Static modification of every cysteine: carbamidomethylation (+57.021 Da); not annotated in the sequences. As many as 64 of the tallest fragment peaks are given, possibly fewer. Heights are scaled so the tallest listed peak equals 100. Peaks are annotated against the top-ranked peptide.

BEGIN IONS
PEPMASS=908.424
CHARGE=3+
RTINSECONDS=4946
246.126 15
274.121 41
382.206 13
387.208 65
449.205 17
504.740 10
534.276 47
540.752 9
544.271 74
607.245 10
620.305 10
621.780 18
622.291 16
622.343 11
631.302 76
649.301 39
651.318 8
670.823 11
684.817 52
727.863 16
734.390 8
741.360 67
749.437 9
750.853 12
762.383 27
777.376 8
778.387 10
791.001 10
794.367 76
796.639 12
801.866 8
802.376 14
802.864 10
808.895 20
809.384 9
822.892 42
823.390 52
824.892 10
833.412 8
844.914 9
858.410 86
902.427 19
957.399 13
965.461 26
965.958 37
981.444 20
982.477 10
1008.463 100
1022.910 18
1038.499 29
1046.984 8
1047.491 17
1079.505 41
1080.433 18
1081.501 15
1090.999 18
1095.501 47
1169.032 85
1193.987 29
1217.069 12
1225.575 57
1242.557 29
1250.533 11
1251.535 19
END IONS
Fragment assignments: 246.126 (a2+), 274.121 (b2+), 387.208 (b3+), 449.205 (internal YAVD), 504.740 (y9++), 534.276 (b4+), 544.271 (y5+), 607.245 (internal PGHADE), 620.305 (b11++), 621.780 (y11++), 631.302 (y6+), 649.301 (b5+), 684.817 (b12++), 734.390 (a6+), 741.360 (b13++), 762.383 (b6+), 794.367 (y7+), 822.892 (b14++), 823.390 (b14++ M+1), 858.410 (b15++), 902.427 (precursor-H2O+++), 965.461 (b17++), 965.958 (b17++ M+1), 981.444 (y18++), 1008.463 (y9+), 1046.984 (b18++), 1047.491 (b18++ M+1), 1079.505 (y10+), 1081.501 (b19-H2O++), 1095.501 (y20++), 1169.032 (y21++), 1217.069 (y22-NH3++), 1225.575 (y22++), 1242.557 (y11+)
Interpretation: CLLFDLPGHADEIYAVDYSPDGQK
Certainty: 99%
Mods: only the fixed ones
Molecular formula: C122H179N29O40S
Calculated mass: 2722.2585 Da
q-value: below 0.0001
Stretches of unproven order: C1-L2, P7-D11, V16-D17, P20-K24

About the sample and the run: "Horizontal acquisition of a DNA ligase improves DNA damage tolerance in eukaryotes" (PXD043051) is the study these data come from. The sample was obtained from Adineta vaga. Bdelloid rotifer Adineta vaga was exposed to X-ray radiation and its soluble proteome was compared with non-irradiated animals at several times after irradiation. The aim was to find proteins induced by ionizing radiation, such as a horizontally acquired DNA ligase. Recorded for this sample: material: whole animal soluble protein extract. Protease used: trypsin. Instrument for these spectra: timsTOF Pro.